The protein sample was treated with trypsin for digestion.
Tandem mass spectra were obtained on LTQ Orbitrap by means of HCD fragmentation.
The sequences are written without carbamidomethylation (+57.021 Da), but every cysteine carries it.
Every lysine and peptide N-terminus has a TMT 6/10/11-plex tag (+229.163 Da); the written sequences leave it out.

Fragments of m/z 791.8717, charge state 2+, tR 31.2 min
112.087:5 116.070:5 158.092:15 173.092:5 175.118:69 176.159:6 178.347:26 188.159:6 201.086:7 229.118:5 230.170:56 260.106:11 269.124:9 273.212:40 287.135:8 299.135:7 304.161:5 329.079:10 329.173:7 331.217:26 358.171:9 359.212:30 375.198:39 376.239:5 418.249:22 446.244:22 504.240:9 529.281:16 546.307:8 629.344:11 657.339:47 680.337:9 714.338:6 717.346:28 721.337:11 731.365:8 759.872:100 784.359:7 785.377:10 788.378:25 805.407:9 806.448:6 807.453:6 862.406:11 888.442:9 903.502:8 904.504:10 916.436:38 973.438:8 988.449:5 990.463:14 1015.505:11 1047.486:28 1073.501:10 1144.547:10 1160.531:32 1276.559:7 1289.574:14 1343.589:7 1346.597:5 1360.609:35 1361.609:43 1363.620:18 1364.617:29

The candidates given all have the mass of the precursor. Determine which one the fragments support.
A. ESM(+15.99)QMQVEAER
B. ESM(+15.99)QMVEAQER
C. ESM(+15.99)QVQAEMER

Candidate A: ESM(+15.99)QMQVEAER. How many b and y ions does each candidate match? 10 for A, 8 for B and 7 for C.

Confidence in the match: confident
Fragment ions: 759.87 is p-CH4SO(2+) | 175.12 is y1 | 230.17 is whole tag | 657.34 is b4-CH4SO | 375.20 is y3 | 916.44 is b6-CH4SO | 1160.53 is y10-CH4SO | 359.21 is b1 | 331.22 is a1 | 788.38 is b5-CH4SO | 446.24 is b2 | 418.25 is a2 | 529.28 is b3-CH4SO | 158.09 is y1-NH3 | 990.46 is y8 | 1015.51 is b7-CH4SO | 721.34 is b4 | 862.41 is y7 | 1073.50 is y9-CH4SO | 1144.55 is b8-CH4SO | 358.17 is y3-NH3 | 504.24 is y4 | 973.44 is y8-NH3 | 287.14 is y2-NH3 | 731.37 is y6 | 714.34 is y6-NH3 | 112.09 is Imm-R-NH3 | 304.16 is y2